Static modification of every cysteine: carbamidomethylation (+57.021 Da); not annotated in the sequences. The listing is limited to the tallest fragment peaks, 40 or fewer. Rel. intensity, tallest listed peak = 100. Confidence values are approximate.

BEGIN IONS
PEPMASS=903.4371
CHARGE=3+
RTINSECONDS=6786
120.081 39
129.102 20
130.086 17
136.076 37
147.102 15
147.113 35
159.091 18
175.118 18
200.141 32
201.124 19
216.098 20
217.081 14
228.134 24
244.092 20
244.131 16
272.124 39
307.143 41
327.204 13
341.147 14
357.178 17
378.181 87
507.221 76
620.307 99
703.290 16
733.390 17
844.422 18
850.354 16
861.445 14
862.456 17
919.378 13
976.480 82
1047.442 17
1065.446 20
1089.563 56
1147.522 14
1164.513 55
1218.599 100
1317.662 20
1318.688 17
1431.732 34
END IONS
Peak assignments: 147.113 y1, 307.143 y2, 378.181 y3, 507.221 y4, 620.307 y5, 733.390 y6, 861.445 y7, 976.480 y8, 1089.563 y9, 1218.599 y10, 1317.662 y11, 1431.732 y12, 272.124 b3, 703.290 b7, 850.354 b8, 1065.446 b10, 1164.513 b11, 129.102 y1-H2O, 130.086 y1-NH3, 844.422 y7-NH3, 341.147 b4-H2O, 919.378 b9-H2O, 1047.442 b10-H2O, 244.131 a3, 200.141 internal QV-CO, 216.098 internal SQ, 217.081 internal SE, 228.134 internal QV, 244.092 internal DQ, 327.204 internal VLN, 357.178 internal LDQ, 120.081 Imm-F
Peptide candidates:
1. DGVSESQFSQVLNVELDQIIEACK 0.99
Formula: C115H186N30O43S | Calculated monoisotopic mass: 2707.3011 Da | Error: -4.3 ppm | Explained intensity: 88% | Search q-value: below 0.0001 | Source protein: AGO4A (AGO4A, K4AT92) | Position in protein: 727-750 | Species: Solanum lycopersicum | Neutral mass: 2707.289 Da | Order taken from the database: D1-V3, S4-Q7, S9-Q10

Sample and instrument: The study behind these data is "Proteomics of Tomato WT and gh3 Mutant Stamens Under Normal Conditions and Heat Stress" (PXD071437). Source species: Solanum lycopersicum. Experimental condition: strain: Micro-Tom; material: stamens from 10 mm floral buds. Digest: trypsin. Run on Q Exactive.